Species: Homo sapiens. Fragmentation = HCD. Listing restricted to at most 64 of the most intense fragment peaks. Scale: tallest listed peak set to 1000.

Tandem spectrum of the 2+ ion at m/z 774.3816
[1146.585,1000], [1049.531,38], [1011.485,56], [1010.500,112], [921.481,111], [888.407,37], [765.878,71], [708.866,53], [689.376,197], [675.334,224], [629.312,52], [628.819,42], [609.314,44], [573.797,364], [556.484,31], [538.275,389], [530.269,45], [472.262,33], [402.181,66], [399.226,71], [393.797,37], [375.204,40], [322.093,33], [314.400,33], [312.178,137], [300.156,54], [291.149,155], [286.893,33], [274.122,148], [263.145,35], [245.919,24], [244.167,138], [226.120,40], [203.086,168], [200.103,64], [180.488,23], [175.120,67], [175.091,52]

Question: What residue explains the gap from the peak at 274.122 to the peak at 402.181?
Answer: The two peaks differ by 128.059; this matches glutamine (Q), residue mass 128.059.

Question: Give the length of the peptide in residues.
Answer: Number of residues: 13.

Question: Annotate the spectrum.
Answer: 175.120 is y1 | 312.178 is y2 | 538.275 is y4 | 675.334 is y5 | 921.481 is y7 | 1049.531 is y8 | 1146.585 is y9 | 573.797 is y9(2+) | 708.866 is y12(2+) | 203.086 is b2 | 274.122 is b3 | 402.181 is b4 | 1010.500 is b9 | 628.819 is y10-18(2+) | 629.312 is y10-17(2+) | 175.091 is a2 | 765.878 is prec-17(2+) | 200.103 is int AQ | 226.120 is int QP | 375.204 is int QFV | 609.314 is int PQFVH

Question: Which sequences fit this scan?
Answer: MAAQPQFVHPEHR, probability 0.99

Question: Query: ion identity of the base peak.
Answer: Peak at m/z 1146.585, assigned y9: the last 9 residues (PQFVHPEHR), charge 1+.

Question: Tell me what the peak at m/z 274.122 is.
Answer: You are looking at b3 at m/z 274.122, which corresponds to the first 3 residues (MAA), charge 1+.

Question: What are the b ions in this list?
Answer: b2, b3, b4 and b9.